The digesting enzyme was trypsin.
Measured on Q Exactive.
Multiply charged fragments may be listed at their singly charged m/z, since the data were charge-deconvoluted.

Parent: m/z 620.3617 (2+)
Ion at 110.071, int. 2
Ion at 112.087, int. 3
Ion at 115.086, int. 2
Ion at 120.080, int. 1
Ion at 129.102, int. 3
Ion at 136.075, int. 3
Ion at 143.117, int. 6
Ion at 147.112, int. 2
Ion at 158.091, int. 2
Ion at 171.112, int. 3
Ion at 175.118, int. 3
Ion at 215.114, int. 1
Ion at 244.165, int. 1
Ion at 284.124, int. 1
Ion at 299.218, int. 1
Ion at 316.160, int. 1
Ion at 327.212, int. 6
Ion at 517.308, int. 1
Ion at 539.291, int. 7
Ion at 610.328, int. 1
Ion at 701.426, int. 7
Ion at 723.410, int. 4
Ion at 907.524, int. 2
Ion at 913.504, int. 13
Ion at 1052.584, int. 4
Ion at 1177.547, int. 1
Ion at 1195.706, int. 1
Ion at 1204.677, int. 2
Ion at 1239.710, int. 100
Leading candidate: AVRPDAIIATGR (prob. 99%)
Elemental formula: C53H94N18O16; Theoretical neutral mass: 1238.7095 Da; Precursor mass error: -0.5 ppm; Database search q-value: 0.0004; Precursor neutral mass: 1238.709 Da; Order taken from the database: A1-V2, P4-D5, I8-A9, T10-G11
Fragment annotation: precursor 1239.710, y(9) 913.504, b(5) 539.291, y(7) 701.426, b(3) 327.212, a(2) 143.117, y(10)-NH3 1052.584, b(7) 723.410, b(2) 171.112, y(1) 175.118, imm R-NH3 112.087, y(1)-NH3 158.091, b(9) 907.524, a(3) 299.218, y(3)-NH3 316.160, int PDA 284.124, y(2)-NH3 215.114, y(5) 517.308, b(6) 610.328